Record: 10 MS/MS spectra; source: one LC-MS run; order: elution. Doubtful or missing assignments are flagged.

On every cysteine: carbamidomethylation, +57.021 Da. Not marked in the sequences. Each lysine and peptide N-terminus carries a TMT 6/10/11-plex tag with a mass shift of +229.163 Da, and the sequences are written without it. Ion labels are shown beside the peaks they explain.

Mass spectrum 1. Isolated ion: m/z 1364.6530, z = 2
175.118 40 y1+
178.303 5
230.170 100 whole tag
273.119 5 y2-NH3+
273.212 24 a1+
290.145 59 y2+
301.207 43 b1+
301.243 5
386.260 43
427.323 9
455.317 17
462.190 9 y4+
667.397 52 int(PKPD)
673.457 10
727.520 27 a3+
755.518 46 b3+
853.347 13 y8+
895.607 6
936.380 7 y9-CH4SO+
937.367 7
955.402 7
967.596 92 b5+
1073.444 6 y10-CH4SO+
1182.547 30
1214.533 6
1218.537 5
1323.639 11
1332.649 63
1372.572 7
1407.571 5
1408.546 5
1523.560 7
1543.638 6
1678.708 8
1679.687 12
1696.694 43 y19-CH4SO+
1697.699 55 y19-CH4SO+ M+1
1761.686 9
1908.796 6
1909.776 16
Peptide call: APKPDGPGGGPGGSHM[Oxidation]GGNYGDDR isolated at M+1
Match probability: 40%
Alternatives: APKPDGP[Oxidation]GGGPGGSHMGGNYGDDR isolated at M+1, probability 25%; APKPDGPGGGP[Oxidation]GGSHMGGNYGDDR isolated at M+1, probability 25%
Same sequence; the site is what is uncertain.

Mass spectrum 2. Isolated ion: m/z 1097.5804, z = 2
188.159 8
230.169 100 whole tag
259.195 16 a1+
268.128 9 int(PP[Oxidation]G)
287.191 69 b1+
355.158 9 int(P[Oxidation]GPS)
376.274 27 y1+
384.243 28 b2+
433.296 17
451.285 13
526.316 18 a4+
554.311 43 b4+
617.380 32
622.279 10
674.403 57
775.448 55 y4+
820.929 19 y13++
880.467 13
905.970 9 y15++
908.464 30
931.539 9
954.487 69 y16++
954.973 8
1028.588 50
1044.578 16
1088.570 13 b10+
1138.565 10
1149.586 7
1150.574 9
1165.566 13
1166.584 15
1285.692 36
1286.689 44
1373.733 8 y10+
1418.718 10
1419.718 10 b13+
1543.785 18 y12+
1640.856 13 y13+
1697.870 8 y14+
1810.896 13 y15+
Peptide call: GPP[Oxidation]GPP[Oxidation]GPP[Oxidation]GPSFRQDK
Match probability: 65%

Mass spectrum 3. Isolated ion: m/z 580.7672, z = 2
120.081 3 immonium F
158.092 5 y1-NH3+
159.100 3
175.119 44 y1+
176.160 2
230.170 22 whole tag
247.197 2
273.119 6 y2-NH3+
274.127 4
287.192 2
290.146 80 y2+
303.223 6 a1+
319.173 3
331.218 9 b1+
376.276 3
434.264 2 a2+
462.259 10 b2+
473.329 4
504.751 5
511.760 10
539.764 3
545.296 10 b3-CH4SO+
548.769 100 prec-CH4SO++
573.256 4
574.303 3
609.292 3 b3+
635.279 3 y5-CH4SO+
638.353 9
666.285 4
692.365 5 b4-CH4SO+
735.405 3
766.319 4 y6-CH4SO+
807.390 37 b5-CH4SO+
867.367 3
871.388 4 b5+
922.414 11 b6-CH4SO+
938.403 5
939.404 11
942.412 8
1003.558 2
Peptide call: TMM[Oxidation]FDDR
Match probability: 95%
Modifications: oxidation on M3
Formula: C45[13C]4H78N11[15N]O16S2
Bonds covered: 5 of 6
Order taken from the database: F4-D5

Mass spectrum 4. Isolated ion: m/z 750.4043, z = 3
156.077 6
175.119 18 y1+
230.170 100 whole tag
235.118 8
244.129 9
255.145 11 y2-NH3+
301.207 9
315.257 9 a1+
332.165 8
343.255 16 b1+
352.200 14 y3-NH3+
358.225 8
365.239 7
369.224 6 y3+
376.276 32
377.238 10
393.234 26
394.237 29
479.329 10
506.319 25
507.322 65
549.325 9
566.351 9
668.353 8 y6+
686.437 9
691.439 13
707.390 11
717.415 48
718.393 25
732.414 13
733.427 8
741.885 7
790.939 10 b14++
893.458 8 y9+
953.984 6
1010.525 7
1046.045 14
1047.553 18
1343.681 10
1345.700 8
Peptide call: IVAERPGTNSTGPAPMAPPR isolated at M+1
Match probability: 45%
Alternatives: IVAERPGTN[Deamidated]STGPAPMAPPR, probability 20%
The 1 Da shift has two readings: isotope or deamidation.

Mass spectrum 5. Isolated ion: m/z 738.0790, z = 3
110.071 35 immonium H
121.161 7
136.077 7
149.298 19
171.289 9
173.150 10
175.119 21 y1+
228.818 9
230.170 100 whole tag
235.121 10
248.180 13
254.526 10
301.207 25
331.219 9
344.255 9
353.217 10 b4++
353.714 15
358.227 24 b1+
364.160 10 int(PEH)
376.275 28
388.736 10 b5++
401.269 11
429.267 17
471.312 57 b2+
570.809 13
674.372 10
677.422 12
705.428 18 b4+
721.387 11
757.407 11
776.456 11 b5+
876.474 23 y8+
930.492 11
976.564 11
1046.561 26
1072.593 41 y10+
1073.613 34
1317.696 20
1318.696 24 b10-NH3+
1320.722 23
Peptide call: QLPHAPEHPVATLSTVER isolated at M+1
Match probability: 70%

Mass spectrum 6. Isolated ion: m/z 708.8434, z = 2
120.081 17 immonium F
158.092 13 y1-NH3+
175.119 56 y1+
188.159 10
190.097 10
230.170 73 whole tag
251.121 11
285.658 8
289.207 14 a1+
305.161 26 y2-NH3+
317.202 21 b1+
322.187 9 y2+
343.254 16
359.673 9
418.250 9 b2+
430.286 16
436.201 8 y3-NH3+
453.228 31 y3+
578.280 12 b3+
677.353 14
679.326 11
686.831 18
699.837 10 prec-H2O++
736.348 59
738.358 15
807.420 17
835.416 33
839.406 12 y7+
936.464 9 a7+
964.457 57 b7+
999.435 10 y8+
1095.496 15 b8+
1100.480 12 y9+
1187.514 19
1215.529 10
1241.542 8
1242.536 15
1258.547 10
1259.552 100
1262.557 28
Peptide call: STCSLDAMFR
Match probability: 98%
Modifications: only the fixed ones
Formula: C56[13C]4H98N15[15N]O19S2
Bonds covered: 6 of 9
Organism: Mus musculus
Order taken from the database: S4-A7

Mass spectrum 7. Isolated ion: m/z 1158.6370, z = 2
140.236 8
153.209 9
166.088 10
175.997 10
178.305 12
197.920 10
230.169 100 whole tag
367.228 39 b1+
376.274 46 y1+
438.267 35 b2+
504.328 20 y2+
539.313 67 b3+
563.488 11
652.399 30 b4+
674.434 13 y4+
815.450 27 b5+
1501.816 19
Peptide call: HATIYPTEEELQAVQK isolated at M+1
Match probability: 99%
Modifications: only the fixed ones
Formula: C98[13C]8H169N23[15N]2O32
Bonds covered: 8 of 15
Order taken from the database: P6-Q12, A13-V14

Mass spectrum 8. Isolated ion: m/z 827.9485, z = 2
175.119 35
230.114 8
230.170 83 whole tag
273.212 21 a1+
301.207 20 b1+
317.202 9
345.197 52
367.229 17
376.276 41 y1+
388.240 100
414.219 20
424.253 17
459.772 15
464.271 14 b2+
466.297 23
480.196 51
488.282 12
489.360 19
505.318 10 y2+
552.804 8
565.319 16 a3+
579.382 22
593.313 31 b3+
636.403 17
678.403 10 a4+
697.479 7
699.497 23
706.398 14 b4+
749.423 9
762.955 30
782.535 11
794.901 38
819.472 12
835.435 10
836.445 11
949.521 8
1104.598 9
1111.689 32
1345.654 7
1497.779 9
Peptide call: AYEILSN[Deamidated]EEK
Match probability: 50%
Alternatives: AYEILSNEEK isolated at M+1, probability 35%
The 1 Da shift has two readings: isotope or deamidation.

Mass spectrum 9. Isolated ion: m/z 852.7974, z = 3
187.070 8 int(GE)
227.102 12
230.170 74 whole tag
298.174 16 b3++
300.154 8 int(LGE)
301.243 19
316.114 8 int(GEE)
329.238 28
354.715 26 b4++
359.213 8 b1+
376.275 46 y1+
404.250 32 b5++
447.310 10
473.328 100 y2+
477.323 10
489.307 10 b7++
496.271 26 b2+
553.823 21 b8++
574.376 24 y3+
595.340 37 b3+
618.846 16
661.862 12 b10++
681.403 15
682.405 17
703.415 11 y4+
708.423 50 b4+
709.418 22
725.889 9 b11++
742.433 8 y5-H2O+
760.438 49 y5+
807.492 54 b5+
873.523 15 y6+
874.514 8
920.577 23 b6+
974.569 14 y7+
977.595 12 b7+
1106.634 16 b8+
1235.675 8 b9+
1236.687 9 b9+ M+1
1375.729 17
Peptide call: EHVLVLGEESQMTLGETPK isolated at M+1
Match probability: 99%
Modifications: only the fixed ones
Formula: C106[13C]8H189N25[15N]2O36S
Bonds covered: 18 of 18
Organism: Mus musculus
Order taken from the database: none

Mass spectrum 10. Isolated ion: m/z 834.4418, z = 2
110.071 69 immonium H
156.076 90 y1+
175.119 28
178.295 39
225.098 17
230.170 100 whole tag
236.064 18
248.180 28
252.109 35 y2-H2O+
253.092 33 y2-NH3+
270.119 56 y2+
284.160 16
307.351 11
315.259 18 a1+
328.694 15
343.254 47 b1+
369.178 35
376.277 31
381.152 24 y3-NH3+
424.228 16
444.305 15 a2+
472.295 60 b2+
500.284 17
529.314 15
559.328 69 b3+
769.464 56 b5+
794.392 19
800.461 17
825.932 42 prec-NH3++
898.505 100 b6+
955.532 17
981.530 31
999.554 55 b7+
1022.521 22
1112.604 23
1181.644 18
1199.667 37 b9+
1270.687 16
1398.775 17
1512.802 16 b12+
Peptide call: IESPLETLSAQNH
Match probability: 99%
Modifications: only the fixed ones
Formula: C69[13C]4H119N18[15N]O25
Bonds covered: 9 of 12
Order taken from the database: P4-L5, L8-S9, A10-Q11

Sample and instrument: Species in the dataset: Homo sapiens and Mus musculus. Recorded for this sample: method: TMT isobaric labelling, high pH reversed-phase fractionation, nanoLC-MS/MS DDA; fraction: fraction 10. Digestion protease: trypsin. Precursor fragmentation: HCD.